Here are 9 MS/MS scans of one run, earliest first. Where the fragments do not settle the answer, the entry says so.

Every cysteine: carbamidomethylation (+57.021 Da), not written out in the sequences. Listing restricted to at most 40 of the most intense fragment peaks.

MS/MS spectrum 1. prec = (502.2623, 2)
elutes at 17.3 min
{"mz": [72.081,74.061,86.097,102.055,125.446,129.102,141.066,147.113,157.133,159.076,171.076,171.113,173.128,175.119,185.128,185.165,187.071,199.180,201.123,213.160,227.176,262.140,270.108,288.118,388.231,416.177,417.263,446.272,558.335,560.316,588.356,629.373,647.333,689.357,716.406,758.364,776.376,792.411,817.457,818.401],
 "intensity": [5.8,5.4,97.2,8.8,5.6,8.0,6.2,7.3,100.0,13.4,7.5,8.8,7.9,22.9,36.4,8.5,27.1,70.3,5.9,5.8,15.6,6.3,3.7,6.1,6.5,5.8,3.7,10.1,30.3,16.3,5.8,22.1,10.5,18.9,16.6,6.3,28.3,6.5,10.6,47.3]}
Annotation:
175.119  y1 +R
388.231  y3 +NV
558.335  y5 +GI
629.373  y6 +A
716.406  y7 +S
817.457  y8 +T
187.071  b2 +GE
288.118  b3 +T
270.108  b3-H2O
159.076  a2
72.081  imm V
74.061  imm T
86.097  imm L/I
102.055  imm E
Plausible peptides:
1. GETSAGINVR, probability 95%

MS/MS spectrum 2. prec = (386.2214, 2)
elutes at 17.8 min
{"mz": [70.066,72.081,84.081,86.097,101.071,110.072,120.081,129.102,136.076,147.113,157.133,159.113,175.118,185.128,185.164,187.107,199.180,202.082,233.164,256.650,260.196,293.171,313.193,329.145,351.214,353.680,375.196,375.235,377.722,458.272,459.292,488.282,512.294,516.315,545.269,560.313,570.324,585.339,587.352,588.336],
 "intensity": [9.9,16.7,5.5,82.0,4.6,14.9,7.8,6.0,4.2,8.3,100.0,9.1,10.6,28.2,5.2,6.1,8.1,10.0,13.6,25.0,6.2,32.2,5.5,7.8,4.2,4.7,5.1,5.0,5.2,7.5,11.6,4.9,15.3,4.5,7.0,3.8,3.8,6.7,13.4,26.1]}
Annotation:
175.118  y1 +R
375.196  y3 +EA
488.282  y4 +L
585.339  y5 +P
293.171  y5++
187.107  b2 +VS
159.113  a2
70.066  imm P
72.081  imm V
86.097  imm L/I
Plausible peptides:
1. VSPLEAR, probability 55%
2. something else, probability 45%

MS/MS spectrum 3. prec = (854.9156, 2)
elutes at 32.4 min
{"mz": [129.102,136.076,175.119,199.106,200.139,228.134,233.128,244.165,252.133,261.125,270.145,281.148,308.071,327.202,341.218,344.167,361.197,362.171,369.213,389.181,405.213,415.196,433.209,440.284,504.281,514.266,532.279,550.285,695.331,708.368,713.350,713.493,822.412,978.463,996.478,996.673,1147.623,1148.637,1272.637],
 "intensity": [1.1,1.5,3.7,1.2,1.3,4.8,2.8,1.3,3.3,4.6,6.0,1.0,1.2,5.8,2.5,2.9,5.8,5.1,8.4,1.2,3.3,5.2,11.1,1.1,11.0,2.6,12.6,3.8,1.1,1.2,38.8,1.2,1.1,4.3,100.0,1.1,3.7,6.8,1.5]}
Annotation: nothing assigned
Plausible peptides: unassigned

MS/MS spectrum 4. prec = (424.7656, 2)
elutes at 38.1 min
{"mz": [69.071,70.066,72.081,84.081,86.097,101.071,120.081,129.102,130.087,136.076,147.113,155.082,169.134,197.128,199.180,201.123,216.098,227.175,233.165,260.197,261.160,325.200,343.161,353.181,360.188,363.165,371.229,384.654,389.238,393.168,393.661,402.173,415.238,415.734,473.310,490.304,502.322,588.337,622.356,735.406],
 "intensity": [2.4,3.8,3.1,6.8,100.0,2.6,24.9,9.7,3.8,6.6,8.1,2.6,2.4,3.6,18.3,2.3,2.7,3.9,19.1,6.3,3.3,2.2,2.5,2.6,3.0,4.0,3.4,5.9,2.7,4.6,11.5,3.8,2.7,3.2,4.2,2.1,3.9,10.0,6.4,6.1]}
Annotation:
147.113  y1 +K
261.160  y2 +N
622.356  y5 +VYV
227.175  b2 +II
129.102  y1-H2O
130.087  y1-NH3
199.180  a2
72.081  imm V
84.081  imm K-NH3
86.097  imm L/I
136.076  imm Y
Plausible peptides:
1. IIVYVNK, probability 25%
2. LLTNFIK, probability 15%
3. something else, probability 60%

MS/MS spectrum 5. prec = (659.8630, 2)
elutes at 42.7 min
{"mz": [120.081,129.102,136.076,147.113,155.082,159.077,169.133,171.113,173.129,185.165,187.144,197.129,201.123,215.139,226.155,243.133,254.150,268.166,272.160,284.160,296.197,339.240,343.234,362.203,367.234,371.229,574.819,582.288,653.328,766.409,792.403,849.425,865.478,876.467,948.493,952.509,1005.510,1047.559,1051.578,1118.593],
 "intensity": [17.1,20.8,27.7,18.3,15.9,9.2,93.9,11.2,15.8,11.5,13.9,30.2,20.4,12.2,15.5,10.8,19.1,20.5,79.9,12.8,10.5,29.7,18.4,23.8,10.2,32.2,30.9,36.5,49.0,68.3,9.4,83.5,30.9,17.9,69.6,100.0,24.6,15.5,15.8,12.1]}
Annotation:
792.403  y7
849.425  y8 +G
948.493  y9 +V
1047.559  y10 +V
159.077  b2 +TG
272.160  b3 +L
371.229  b4 +V
254.150  b3-H2O
343.234  a4
Plausible peptides:
1. TGLVVGANMTLSR, probability 90%
Probably mixed in: LGPVSVIAGYSQK, 2+, precursor 659.87. Ions: y1 147.113, b2 171.113, b3 268.166, y3 362.203, b4 367.234, y5 582.288, y6 653.328, y7 766.409, y8 865.478, y9 952.509, y10 1051.578

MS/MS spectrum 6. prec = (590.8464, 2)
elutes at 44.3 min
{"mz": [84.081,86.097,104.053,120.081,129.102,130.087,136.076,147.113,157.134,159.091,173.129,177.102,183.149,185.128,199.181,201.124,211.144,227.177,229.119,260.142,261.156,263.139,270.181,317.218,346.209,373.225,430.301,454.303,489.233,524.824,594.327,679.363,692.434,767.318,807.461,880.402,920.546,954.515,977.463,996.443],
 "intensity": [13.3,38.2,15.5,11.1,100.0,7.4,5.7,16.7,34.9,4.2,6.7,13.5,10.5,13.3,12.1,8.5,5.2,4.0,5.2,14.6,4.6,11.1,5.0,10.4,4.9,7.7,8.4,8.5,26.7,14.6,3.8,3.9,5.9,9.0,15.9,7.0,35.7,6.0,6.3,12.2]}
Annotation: nothing assigned
Plausible peptides: no peptide assigned

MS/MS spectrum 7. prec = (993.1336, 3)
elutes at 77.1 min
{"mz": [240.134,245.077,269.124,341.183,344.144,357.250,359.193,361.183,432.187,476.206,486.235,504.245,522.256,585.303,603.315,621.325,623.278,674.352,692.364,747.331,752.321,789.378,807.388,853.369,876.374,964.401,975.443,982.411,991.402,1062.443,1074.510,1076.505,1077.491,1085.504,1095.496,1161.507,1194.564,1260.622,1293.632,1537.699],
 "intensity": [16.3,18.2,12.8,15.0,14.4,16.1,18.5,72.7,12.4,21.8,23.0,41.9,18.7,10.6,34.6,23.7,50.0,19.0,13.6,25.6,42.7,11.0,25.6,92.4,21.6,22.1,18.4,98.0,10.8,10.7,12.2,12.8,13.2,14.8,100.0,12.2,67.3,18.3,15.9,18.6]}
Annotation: nothing assigned
Plausible peptides: unknown

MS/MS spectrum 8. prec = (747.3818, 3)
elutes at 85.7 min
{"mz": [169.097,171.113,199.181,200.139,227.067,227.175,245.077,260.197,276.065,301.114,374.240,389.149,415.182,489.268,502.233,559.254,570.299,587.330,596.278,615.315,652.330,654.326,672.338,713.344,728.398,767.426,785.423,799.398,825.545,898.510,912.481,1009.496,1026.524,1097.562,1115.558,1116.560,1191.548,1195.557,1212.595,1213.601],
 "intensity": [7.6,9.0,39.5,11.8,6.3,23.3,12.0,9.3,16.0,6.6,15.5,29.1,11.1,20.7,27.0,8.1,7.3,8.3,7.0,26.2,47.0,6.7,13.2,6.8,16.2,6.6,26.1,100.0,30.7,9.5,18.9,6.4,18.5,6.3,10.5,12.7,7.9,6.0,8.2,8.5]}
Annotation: nothing assigned
Plausible peptides: no reliable match

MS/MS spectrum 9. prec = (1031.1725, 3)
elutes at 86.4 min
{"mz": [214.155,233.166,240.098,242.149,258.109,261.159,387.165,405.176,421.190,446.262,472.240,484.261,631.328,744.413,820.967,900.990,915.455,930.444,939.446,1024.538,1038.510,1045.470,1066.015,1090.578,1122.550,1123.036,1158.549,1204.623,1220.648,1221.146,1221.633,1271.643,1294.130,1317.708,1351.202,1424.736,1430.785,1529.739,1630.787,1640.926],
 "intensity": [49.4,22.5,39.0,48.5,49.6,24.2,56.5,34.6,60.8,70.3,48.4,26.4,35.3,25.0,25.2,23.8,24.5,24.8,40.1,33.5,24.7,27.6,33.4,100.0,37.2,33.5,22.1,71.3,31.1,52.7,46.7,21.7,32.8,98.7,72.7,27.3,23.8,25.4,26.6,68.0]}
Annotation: nothing assigned
Plausible peptides: no peptide assigned

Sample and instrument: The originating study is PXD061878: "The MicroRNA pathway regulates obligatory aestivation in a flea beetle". The specimen is from Psylliodes chrysocephalus. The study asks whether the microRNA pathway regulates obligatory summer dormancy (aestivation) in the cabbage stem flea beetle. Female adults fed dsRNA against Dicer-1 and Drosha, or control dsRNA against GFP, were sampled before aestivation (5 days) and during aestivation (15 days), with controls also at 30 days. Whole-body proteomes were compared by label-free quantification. Experimental condition: material: whole body, adult females (pool of 4). Proteins were digested with trypsin. How were the spectra acquired? On Q Exactive, using HCD.